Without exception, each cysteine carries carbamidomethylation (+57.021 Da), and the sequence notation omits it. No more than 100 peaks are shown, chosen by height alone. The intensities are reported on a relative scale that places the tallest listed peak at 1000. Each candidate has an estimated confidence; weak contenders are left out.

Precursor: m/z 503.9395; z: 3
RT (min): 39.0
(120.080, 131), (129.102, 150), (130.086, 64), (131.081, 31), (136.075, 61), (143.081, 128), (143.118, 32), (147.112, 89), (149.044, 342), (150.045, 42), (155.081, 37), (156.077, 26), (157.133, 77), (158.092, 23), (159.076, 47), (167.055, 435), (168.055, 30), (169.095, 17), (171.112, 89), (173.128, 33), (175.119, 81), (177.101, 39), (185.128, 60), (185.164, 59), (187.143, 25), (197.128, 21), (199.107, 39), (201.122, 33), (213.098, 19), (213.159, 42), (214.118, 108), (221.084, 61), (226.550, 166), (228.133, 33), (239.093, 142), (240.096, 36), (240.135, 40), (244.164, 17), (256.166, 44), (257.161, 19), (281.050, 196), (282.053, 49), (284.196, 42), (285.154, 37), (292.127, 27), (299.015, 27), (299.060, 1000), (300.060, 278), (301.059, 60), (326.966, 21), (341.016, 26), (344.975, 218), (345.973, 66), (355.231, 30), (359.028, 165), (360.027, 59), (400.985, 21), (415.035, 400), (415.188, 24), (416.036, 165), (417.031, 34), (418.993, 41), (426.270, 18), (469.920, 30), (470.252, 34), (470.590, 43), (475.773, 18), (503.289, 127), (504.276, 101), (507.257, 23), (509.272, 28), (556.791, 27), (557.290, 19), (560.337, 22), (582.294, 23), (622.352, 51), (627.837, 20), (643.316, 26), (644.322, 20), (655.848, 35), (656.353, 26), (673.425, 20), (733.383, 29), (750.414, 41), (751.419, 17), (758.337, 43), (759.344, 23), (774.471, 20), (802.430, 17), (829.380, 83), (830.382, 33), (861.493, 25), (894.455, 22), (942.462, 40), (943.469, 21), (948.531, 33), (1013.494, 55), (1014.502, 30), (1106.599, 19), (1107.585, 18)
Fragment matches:
b2: 143.081
y1: 156.077
y2: 213.098
b3: 214.118
a4: 257.161
b4: 285.154
y8^2: 415.188
y10^2: 507.257
y11^2: 556.791
y11^2 isotope: 557.290
y6: 643.316
y6 isotope: 644.322
y7: 758.337
y7 isotope: 759.344
y8: 829.380
y8 isotope: 830.382
y9: 942.462
y9 isotope: 943.469
y10: 1013.494
y10 isotope: 1014.502
Proposed peptide: AAAAIVALADSSQKGH
Confidence in the match: 90%
Also possible: none
Molecular formula: C64H108N20O22
Calculated mass: 1508.7947 Da
Precursor error: +1.3 ppm
Bond coverage: 11 of 15
Neutral mass: 1508.797 Da
Order not shown by the fragments: S11-K14

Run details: Experimental condition: material: tomb wall material. Proteolysis was carried out with trypsin. Spectra from Orbitrap Exploris 480, fragmentation method HCD.